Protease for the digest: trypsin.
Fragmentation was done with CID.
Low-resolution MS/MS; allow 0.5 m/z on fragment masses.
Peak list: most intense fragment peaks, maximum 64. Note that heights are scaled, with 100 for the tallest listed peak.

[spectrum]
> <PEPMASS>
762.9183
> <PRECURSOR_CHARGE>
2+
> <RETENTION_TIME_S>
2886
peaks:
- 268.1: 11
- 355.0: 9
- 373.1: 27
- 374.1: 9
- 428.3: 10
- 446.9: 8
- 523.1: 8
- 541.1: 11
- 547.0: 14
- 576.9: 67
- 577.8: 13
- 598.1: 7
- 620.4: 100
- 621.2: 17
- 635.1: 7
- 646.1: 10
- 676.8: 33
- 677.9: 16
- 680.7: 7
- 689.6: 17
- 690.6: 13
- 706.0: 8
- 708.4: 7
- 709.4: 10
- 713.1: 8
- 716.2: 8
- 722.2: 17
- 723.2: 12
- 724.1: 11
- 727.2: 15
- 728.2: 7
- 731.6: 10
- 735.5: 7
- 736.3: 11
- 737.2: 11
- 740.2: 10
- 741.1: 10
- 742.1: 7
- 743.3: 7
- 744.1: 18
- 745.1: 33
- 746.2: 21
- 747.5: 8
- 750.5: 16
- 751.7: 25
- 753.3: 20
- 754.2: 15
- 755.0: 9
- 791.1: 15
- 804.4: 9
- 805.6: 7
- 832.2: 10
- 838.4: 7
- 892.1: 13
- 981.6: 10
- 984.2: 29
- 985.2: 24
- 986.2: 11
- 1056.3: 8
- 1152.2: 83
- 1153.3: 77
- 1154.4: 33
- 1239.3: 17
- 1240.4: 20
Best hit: ATISPAPQLVEAAEK
How sure: 99%
Modified residues: none | Precursor mass error: +1.7 ppm | Intensity explained: 38% | Cleavages seen: 7 of 14 | Measured neutral mass: 1523.822 Da | Order taken from the database: P5-A6, P7-L9, E11-K15
Labelled peaks: [(620.4, "y12²⁺"), (1152.2, "y11"), (576.9, "y11²⁺"), (676.8, "y13²⁺"), (984.2, "y9"), (373.1, "b4"), (1239.3, "y12"), (727.2, "y14²⁺"), (547.0, "y5"), (541.1, "b6"), (646.1, "y6"), (355.0, "b4-H2O"), (374.1, "b4+i"), (523.1, "b6-H2O")]